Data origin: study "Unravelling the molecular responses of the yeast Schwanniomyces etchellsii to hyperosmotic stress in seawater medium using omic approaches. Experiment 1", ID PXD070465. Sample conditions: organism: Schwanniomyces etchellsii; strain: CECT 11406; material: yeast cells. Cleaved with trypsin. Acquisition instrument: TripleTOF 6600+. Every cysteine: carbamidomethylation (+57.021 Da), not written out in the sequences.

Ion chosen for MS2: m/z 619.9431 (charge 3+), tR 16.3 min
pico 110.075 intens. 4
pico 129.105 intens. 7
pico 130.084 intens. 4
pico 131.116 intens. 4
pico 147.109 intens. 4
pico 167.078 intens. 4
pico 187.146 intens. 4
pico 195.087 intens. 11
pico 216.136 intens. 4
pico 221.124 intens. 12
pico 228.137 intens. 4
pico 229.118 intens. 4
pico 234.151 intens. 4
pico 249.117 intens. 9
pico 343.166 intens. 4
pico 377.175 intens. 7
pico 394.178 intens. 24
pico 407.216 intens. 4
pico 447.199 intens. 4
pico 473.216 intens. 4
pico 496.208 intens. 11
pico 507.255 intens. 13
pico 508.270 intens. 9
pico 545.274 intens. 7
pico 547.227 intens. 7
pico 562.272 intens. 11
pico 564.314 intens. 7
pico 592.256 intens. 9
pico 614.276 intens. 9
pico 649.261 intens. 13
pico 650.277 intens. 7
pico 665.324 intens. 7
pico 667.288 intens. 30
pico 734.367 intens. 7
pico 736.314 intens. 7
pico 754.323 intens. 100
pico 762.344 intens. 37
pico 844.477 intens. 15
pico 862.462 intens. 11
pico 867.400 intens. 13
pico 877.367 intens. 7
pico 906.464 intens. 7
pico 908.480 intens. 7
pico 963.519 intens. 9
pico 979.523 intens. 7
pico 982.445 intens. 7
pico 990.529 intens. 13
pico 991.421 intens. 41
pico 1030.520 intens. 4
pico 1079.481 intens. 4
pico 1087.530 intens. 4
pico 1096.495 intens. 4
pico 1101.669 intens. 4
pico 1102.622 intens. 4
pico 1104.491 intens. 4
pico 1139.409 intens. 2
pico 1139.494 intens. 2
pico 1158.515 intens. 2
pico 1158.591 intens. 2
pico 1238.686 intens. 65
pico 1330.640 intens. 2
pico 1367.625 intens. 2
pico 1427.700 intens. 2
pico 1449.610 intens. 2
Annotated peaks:
754.32 y6
991.42 b9
762.34 b7
667.29 y5
394.18 y3
507.26 y4
649.26 b6
867.40 y7
496.21 b9 2+
614.28 parent-NH3 3+
736.31 y6-H2O
982.45 y8
130.08 y1-NH3
216.14 b2
229.12 DL internal
1096.50 y9
1104.49 b10
1367.63 y12
Possible identities:
#1 KSDCTGLNDLSCICSK (prob. 99%)
Modifications: only the fixed ones; Formula: C72H124N22O29S3; Theoretical neutral mass: 1856.8067 Da; Mass error: +0.4 ppm; Share of listed intensity explained: 49%; Bonds covered: 10 of 15; Residues the ladder does not order: K1-S2, D3-C4, T5-G6, C14-K16